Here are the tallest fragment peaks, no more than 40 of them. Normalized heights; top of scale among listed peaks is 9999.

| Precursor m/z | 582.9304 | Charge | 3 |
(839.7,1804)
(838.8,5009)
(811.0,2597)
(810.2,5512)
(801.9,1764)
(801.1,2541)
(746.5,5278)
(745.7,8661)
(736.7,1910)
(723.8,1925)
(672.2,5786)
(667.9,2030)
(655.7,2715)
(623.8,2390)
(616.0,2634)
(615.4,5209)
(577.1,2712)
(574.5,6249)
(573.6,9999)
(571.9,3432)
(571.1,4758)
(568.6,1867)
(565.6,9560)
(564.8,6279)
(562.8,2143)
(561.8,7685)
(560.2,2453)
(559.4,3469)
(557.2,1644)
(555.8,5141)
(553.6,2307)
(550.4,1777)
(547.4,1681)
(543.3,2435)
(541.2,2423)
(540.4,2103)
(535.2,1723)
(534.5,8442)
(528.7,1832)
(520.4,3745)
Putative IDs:
1. AGEM(+15.99)LTYAHDTQHEK | firm
Theoretical neutral mass: 1745.7679 Da; Error: +0.8 ppm; Intensity explained: 32%; Precursor neutral mass: 1745.769 Da; Residues whose order the peaks leave open: Y7-T11, H13-K15
Labelled peaks: 541.2: y4 | 559.4: y14 3+ | 564.8: y9 2+ | 577.1: precursor-H2O 3+ | 615.4: y10 2+ | 667.9: b12 2+ | 672.2: y11 2+ | 745.7: y12 2+ | 801.1: b14 2+ or y13-H2O 2+ | 810.2: y13 2+ | 838.8: y14 2+

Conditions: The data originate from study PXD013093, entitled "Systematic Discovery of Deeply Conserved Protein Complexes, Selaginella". The sample analysed here came from Selaginella moellendorffii. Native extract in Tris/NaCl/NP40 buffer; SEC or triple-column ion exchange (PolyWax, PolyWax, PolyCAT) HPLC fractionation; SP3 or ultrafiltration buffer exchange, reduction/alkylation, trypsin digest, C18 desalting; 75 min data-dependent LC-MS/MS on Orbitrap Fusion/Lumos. Conditions of this sample: run type: fraction series; material: green tissue; extract: native protein extract, size exclusion chromatography; fraction: SEC fraction 05. Cleavage enzyme: trypsin. Mass spectrometer: Orbitrap Fusion Lumos. Fragment tolerance: 0.5 m/z.